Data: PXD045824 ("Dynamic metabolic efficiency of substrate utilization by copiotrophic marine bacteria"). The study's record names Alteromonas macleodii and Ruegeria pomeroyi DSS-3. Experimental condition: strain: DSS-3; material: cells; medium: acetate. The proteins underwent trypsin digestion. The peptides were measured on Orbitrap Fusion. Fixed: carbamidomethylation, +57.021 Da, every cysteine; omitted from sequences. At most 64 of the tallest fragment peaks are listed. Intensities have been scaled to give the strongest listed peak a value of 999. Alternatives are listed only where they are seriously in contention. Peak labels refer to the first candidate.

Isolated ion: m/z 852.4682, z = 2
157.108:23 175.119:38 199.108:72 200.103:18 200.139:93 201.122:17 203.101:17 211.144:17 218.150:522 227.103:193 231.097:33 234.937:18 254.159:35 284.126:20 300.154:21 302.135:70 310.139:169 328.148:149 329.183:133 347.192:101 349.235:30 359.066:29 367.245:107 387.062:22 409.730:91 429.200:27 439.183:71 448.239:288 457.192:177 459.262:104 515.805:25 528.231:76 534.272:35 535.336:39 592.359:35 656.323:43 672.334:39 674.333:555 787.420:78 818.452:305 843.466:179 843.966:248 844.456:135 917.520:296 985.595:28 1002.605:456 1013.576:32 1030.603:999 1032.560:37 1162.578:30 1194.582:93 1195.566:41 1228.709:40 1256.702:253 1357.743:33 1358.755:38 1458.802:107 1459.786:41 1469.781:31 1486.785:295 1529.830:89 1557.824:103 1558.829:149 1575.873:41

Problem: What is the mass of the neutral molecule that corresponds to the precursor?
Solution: From (m/z − 1.00728) × 2 we get 1702.922 Da.

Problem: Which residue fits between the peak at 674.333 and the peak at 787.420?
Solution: Spacing 113.087 -> leucine or isoleucine (L/I), residue mass 113.084.

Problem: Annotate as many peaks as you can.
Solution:
mz,ion
218.150,y2
347.192,y3
448.239,y4
674.333,y6
787.420,y7
254.159,b2
367.245,b3
535.336,b5
592.359,b6
818.452,b8
409.730,b8^2+
917.520,b9
459.262,b9^2+
1030.603,b10
515.805,b10^2+
1256.702,b12
1357.743,b13
1486.785,b14
1557.824,b15
200.139,y2-H2O
201.122,y2-NH3
329.183,y3-H2O
656.323,y6-H2O
1529.830,y15-H2O
349.235,b3-H2O
1013.576,b10-NH3
1002.605,a10
1228.709,a12
1458.802,a14
843.466,precursor-H2O^2+
199.108,PE-CO internal
203.101,ET-CO internal
211.144,PL internal
227.103,PE internal
231.097,ET internal
284.126,GPE internal
302.135,TEA internal
310.139,PET-H2O internal
328.148,PET internal
457.192,PETE internal
528.231,PETEA internal
843.966,precursor-H2O^2+ isotope
1358.755,b13 isotope
1558.829,b15 isotope

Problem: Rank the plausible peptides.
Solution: RPLPAGPEVLPETEAK
Assignment confidence: very high

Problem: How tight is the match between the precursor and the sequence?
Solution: Error -2.1 ppm vs. calculated m/z 852.4700.

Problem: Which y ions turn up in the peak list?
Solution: y2, y3, y4, y6 and y7.

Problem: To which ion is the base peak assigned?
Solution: The annotation at m/z 1030.603 is b10, which stands for the first 10 residues (RPLPAGPEVL), charge 1+.

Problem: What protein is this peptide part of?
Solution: DUF4177 domain-containing protein (SPO2848, Q5LPK0, Ruegeria pomeroyi), residues 91 to 106.